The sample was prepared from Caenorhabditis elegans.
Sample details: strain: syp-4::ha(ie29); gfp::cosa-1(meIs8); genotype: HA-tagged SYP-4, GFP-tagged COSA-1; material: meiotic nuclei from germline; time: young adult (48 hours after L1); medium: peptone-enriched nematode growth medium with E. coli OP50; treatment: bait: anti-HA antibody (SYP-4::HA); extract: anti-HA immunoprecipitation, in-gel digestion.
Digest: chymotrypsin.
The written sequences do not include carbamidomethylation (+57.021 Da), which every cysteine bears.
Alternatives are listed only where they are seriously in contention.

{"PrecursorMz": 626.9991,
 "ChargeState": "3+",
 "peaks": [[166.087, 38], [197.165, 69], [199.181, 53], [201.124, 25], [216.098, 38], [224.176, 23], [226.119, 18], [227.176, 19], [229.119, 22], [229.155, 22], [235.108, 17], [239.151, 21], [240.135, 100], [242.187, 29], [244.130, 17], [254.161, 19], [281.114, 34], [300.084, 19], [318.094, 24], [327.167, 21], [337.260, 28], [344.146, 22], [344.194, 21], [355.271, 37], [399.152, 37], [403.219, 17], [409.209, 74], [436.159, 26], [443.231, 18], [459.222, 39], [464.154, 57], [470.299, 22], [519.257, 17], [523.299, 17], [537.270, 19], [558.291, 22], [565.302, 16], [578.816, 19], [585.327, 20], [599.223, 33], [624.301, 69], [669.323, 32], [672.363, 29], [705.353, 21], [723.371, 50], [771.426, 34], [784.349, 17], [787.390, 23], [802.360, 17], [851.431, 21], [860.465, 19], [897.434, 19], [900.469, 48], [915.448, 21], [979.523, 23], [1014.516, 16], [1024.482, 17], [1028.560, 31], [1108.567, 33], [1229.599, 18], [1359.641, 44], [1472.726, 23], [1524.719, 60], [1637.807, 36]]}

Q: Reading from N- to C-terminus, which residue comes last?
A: Phenylalanine, symbol F.

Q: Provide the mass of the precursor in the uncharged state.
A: 1877.975 Da [(m/z − 1.00728) × 3].

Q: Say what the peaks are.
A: 409.21 y3; 624.30 y5; 1524.72 y13; 199.18 internal-LI-CO; 723.37 y6; 900.47 b8; 459.22 internal-SQKD; 216.10 internal-SQ; 166.09 y1; 355.27 b3; 1637.81 y14; 281.11 y2; 771.43 b7; 1108.57 y9; 1028.56 b9; 242.19 b2; 672.36 b6; 337.26 b3-H2O; 201.12 internal-IN[+0.9840]-CO; 318.09 internal-N[+0.9840]DS; 979.52 y8; 224.18 b2-H2O; 229.12 internal-IN[+0.9840]; 344.15 internal-IN[+0.9840]D; 470.30 b4; 344.19 internal-SQK; 705.35 y12^2; 851.43 y7; 585.33 b5; 537.27 y4; 578.82 b10^2; 300.08 internal-N[+0.9840]DS-H2O; 227.18 internal-LI; 244.13 internal-KD; 519.26 y4-H2O

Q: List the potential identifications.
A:
1. KLIN[+0.9840]DSVEKQVSQKDF (0.99)